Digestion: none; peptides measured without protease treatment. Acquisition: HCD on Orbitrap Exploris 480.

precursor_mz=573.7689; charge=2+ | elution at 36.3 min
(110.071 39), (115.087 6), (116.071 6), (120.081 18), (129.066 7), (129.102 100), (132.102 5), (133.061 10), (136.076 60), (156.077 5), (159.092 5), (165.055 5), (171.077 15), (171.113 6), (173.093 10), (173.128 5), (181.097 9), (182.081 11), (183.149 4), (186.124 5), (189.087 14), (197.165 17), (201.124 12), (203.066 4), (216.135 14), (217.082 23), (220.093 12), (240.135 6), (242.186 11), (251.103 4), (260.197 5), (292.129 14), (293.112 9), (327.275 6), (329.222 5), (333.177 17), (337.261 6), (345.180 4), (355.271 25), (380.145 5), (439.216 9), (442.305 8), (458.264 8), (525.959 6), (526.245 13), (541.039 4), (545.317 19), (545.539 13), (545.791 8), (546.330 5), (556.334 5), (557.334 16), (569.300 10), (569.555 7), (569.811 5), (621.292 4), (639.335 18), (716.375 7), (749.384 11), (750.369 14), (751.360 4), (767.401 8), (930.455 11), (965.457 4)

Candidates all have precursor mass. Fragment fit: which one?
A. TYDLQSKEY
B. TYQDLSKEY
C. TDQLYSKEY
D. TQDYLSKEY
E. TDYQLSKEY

E.

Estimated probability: 99%
Matched peaks:
ion	m/z
imm. Y	136.076
y1	182.081
a2	189.087
b2	217.082
y2-H2O	293.112
int SKE	345.180
b3	380.145
y3	439.216
int LSKE	458.264
y4	526.245
b5	621.292
y5	639.335
y6-H2O	749.384
y6-NH3	750.369
y6	767.401
y7	930.455
b8	965.457